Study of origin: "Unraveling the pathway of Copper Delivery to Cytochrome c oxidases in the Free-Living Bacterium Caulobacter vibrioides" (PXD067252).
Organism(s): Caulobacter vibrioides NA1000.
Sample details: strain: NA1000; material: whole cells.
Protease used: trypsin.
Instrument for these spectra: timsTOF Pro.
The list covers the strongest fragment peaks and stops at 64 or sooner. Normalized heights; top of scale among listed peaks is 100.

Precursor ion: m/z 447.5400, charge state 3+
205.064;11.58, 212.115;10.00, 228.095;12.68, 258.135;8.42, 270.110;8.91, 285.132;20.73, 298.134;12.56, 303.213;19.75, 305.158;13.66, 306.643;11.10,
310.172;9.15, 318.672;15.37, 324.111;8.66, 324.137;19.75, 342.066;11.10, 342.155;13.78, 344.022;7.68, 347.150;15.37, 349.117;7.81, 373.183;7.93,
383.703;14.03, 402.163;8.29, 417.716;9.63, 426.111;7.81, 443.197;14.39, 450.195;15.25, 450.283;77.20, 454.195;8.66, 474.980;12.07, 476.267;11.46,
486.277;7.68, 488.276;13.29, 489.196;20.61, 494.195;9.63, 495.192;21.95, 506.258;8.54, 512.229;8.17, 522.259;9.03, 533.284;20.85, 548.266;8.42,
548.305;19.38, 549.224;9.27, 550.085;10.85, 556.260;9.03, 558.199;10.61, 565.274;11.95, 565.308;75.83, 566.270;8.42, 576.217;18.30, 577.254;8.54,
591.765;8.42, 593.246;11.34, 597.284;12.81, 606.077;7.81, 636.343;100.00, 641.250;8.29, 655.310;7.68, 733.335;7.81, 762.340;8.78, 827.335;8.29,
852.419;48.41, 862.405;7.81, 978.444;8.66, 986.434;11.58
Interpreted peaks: y5 636.343, y3 450.283, y4 565.308, y7 852.419, b2 285.132, b4 489.196, y2 303.213, b5 576.217, y5++ 318.672, b3 342.155, y10++ 597.284, y10-CH4SO++ 565.274, internal GM[Oxidation] 205.064, y7-H2O++ 417.716, b8-CH4SO 827.335
Proposed peptides:
  FHGM[Oxidation]SEADFKR	high
Formula: C58H85N17O18S; Calculated mass: 1339.5979 Da; Precursor error: +0.2 ppm; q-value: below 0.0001; Protein match: Ubiquinol oxidase subunit 2 (qoxA, A0A0H3C994); Residues: 234-244; Species: Caulobacter vibrioides; Measured neutral mass: 1339.598 Da; Residues whose order the peaks leave open: K10-R11